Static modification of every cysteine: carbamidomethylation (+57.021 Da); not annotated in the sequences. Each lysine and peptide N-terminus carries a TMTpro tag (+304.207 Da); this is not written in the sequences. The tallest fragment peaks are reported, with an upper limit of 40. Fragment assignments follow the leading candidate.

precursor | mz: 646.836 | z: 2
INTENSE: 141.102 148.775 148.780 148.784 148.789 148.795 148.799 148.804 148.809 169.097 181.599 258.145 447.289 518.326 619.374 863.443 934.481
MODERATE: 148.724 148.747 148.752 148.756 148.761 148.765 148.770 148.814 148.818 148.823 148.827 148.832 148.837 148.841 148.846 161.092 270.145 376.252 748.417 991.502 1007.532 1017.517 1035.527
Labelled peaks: {"161.092": "y2", "258.145": "y3", "376.252": "b1", "447.289": "b2", "518.326": "b3", "619.374": "b4", "748.417": "b5", "863.443": "b6", "934.481": "b7", "1035.527": "b8", "1017.517": "b8-H2O", "1007.532": "a8", "270.145": "int(ATP)"}
Ranking:
- AAATEDATPAA, probability 0.99
PTMs: only the fixed ones; Chemical formula: C48[13C]7H90N12[15N]2O21; Theoretical neutral mass: 1291.6581 Da; Bonds covered: 9 of 10; From protein: Hepatic sodium/bile acid cotransporter (Slc10a1, O08705); Protein's organism: Mus musculus; Precursor neutral mass: 1291.657 Da; Cleavage: one end was not made by the enzyme

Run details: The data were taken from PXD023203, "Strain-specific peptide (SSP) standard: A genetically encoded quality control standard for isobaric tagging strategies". The sample comes from Mus musculus. Mouse liver proteins digested with trypsin, peptides labelled with TMTpro 16-plex, pooled 1:1 across channels, C18 SPE; Orbitrap Eclipse LC-MS with hrMS2, SPS-MS3 or RTS-MS3 acquisition, with or without FAIMS. Sample details: material: liver; mixed channels: liver from 8 mouse strains (129S1/SvImJ, A/J, C57BL/6J, CAST/EiJ, NOD/ShiLtJ, NZO/HlLtJ, PWK/PhJ, WSB/EiJ). The proteins had been digested by trypsin. The mass spectrometer used was Orbitrap Eclipse, with HCD as the fragmentation method.